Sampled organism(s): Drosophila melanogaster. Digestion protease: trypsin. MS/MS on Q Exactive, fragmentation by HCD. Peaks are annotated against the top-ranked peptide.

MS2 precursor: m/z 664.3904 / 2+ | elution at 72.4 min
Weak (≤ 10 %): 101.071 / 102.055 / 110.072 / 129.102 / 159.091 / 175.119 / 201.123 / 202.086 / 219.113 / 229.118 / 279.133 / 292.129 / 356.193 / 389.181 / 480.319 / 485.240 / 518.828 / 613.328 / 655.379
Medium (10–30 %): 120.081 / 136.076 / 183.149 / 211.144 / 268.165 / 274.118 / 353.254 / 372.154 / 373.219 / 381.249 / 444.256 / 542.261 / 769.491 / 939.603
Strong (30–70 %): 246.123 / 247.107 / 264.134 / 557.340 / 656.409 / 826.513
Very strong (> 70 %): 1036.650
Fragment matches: 101.07 = a1, 136.08 = imm. Y, 175.12 = y1, 183.15 = internal PL-CO, 211.14 = internal PL, 264.13 = a2, 268.17 = internal PLG, 274.12 = b2-H2O, 292.13 = b2, 356.19 = y3-NH3, 372.15 = b3-NH3, 373.22 = y3, 381.25 = internal PLGL, 389.18 = b3, 444.26 = y4, 480.32 = internal PLGLV, 485.24 = b4-NH3, 518.83 = y10 2+, 542.26 = b5-NH3, 557.34 = y5, 655.38 = prec-H2O 2+, 656.41 = y6, 769.49 = y7, 826.51 = y8, 939.60 = y9, 1036.65 = y10
Best candidate: QYPLGLVLAPTR [0.99]
Chemical formula: C62H102N16O16 | Theoretical neutral mass: 1326.7660 Da | Mass error: +0.2 ppm | Backbone bonds with an ion: 9 of 11 | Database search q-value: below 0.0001 | Neutral mass: 1326.766 Da | Order taken from the database: Q1-Y2, P10-T11